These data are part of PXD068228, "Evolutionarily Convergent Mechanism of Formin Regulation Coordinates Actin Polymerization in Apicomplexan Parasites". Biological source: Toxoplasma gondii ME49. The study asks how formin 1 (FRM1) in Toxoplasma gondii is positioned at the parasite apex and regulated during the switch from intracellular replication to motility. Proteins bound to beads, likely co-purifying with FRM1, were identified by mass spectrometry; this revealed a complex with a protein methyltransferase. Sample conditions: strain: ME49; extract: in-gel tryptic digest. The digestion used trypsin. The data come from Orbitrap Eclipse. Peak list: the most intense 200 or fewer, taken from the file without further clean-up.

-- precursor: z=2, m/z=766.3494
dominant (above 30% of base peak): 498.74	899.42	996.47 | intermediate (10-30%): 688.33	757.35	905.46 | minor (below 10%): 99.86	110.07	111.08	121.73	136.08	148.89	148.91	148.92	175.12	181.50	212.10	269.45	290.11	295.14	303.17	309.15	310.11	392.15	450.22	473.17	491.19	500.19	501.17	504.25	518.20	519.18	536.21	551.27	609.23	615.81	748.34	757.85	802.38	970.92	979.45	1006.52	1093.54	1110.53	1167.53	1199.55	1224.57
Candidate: GSYGGNPPNPSGGSAGR
Estimated probability: 99%
Modifications: none
Formula: C62H94N22O24
Theoretical neutral mass: 1530.6811 Da
Mass error: +2.0 ppm
Explained intensity: 76%
Protein match: DUF74 family protein, putative (TGME49_211300, A0A125YY70)
Protein positions: 234-250
Species: Toxoplasma gondii
Neutral mass: 1530.684 Da
Assignments: 175.12 (y1); 303.17 (y3); 504.25 (y6); 688.33 (y8); 802.38 (y9); 899.42 (y10); 450.22 (y10^2+); 996.47 (y11); 498.74 (y11^2+); 1110.53 (y12); 1167.53 (y13); 1224.57 (y14); 536.21 (b6); 979.45 (y11-NH3); 290.11 (b3-H2O); 518.20 (b6-H2O); 519.18 (b6-NH3); 757.35 (parent-H2O^2+); 212.10 (int. NP); 309.15 (int. NPP); 392.15 (int. YGGN); 136.08 (Y immonium); 757.85 (parent-H2O^2+ isotope)